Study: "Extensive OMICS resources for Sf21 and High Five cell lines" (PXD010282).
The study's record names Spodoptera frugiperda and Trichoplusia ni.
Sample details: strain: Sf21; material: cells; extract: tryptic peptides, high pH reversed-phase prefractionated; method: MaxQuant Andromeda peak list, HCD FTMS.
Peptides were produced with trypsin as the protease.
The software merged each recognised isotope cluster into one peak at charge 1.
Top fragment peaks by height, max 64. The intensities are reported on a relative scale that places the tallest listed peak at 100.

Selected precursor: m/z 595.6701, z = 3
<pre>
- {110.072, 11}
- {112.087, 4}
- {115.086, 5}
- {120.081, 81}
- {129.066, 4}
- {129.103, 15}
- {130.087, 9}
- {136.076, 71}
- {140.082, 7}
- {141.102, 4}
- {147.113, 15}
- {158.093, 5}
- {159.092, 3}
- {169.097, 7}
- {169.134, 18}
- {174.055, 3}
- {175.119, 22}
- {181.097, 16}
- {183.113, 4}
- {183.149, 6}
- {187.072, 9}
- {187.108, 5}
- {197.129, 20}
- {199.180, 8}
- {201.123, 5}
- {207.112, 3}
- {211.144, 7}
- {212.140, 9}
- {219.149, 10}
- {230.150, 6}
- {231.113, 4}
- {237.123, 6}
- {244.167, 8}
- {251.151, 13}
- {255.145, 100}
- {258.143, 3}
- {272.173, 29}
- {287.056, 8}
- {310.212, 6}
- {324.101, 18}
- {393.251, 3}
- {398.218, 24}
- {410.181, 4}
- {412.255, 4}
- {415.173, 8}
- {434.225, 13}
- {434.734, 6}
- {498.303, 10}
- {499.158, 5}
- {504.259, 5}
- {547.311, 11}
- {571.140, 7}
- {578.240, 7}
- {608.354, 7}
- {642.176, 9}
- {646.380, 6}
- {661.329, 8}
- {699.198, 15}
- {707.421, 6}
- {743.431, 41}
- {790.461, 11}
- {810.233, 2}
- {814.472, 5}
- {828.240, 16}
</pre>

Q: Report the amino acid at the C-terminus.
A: K, that is, lysine.

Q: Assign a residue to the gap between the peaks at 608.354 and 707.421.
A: The match is valine (V): gap 99.067, residue mass 99.068.

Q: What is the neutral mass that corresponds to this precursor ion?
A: By the relation M = (m/z − 1.00728) × 3, M is 1783.988 Da.

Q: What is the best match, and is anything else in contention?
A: IHFPLVTYAPVISAEK, 0.99

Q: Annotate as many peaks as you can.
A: 110.07 immonium H, 120.08 immonium F, 129.10 y1-H2O, 130.09 y1-NH3, 136.08 immonium Y, 147.11 y1, 251.15 b2, 258.14 y2-H2O, 310.21 internal PLV, 398.22 b3, 434.23 y4, 547.31 y5, 608.35 b5, 646.38 y6, 707.42 b6, 743.43 y7, 790.46 b7-H2O, 814.47 y8

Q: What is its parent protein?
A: Tubulin alpha chain (LOC118280629, A0A2H1WYZ0, Spodoptera frugiperda), residues 265 to 280; it is shared, with other genes numbering 1.

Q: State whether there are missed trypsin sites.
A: No missed sites.